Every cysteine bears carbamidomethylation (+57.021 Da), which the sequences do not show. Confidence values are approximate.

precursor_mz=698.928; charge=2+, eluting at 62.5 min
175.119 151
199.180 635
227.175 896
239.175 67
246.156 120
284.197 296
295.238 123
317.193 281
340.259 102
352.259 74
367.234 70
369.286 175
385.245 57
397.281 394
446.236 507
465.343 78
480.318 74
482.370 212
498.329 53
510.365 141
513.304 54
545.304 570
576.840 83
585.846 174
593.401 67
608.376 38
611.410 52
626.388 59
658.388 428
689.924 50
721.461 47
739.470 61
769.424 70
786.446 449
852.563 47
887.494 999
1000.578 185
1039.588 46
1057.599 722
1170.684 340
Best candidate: LLLGLTQLVEAAR
Probability: 99%
Other contenders: none
Bonds covered: 11 of 12 | Source protein: Soluble scavenger receptor cysteine-rich domain-containing protein SSC5D (SSC5D, A1L4H1) | Location: 1521-1533 | Taxon: Homo sapiens | Observed mass: 1395.841 Da | Order taken from the database: none
Fragment ions:
175.119 151 y1
199.180 635 a2
227.175 896 b2
239.175 67 n/a
246.156 120 y2
284.197 296 LLG internal
295.238 123 n/a
317.193 281 y3
340.259 102 b3
352.259 74 n/a
367.234 70 n/a
369.286 175 a4
385.245 57 LGLT internal
397.281 394 b4
446.236 507 y4
465.343 78 n/a
480.318 74 n/a
482.370 212 a5
498.329 53 n/a
510.365 141 b5
513.304 54 n/a
545.304 570 y5
576.840 83 y11-18(2+)
585.846 174 y11(2+)
593.401 67 b6-18
608.376 38 n/a
611.410 52 b6
626.388 59 n/a
658.388 428 y6
689.924 50 parent-18(2+)
721.461 47 b7-18
739.470 61 b7
769.424 70 y7-17
786.446 449 y7
852.563 47 n/a
887.494 999 y8
1000.578 185 y9
1039.588 46 y10-18
1057.599 722 y10
1170.684 340 y11

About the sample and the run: This one is from Homo sapiens. The data were collected using HCD fragmentation.